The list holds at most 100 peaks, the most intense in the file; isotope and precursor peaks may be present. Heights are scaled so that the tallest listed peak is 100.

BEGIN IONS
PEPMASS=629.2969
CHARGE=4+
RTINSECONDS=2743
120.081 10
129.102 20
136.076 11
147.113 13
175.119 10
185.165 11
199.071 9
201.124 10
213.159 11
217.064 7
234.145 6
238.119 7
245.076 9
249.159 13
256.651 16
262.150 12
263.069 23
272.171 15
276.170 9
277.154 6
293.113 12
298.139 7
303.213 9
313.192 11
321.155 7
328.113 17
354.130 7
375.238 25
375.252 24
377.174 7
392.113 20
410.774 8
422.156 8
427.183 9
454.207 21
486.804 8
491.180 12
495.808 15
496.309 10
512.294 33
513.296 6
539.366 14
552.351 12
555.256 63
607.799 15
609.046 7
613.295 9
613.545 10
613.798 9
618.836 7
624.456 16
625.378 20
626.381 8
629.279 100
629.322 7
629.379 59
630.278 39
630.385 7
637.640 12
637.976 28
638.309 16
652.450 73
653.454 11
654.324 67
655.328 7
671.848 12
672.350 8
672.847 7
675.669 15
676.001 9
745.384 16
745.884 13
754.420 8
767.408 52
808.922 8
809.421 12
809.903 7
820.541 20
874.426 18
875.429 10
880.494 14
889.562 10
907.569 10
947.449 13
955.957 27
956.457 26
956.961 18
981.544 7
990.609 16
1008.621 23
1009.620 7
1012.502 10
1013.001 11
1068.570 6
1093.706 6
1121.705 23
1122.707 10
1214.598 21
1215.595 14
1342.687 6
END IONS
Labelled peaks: 175.119 y1 +R | 262.150 y2 +S | 375.238 y3 +L | 512.294 y4 +H | 256.651 y4^2 | 625.378 y5 +L | 313.192 y5^2 | 754.420 y6 +E | 1214.598 y11 | 607.799 y11^2 | 1342.687 y12 +K | 671.848 y12^2 | 745.384 y13^2 +F | 809.903 y14^2 +E | 874.426 y15^2 +E | 955.957 y16^2 +Y | 637.640 y16^3 | 1012.502 y17^2 +I | 263.069 b2 +M[Oxidation]D | 392.113 b3 +E | 491.180 b4 +V | 947.449 y16-NH3^2 | 199.071 b2-CH4SO | 328.113 b3-CH4SO | 427.183 b4-CH4SO | 613.295 precursor-CH4SO^4 | 422.156 int(YEE) | 120.081 immonium F | 136.076 immonium Y | 513.296 y4 isotope | 613.545 precursor-CH4SO^4 isotope | 613.798 precursor-CH4SO^4 2nd isotope | 626.381 y5 isotope | 637.976 y16^3 isotope | 638.309 y16^3 2nd isotope | 672.350 y12^2 isotope | 672.847 y12^2 2nd isotope | 745.884 y13^2 isotope | 956.457 y16^2 isotope | 956.961 y16^2 2nd isotope | 1013.001 y17^2 isotope | 1215.595 y11 isotope
Peptide: M[Oxidation]DEVIYEEFKGTGNMELHLSR (almost certain, 99%)
Mods: oxidation on M1 | Calculated mass: 2513.1567 Da | Precursor error: +0.7 ppm | Share of listed intensity explained: 37% | Protein match: Transcription termination factor Rho (rho, P0AG32) | Organism: Escherichia coli | Order taken from the database: M1-D2, G11-M15

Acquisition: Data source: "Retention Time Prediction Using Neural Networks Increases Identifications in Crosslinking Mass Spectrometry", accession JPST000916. Species: Escherichia coli. Proteolytic enzyme: trypsin. Acquired on Q Exactive.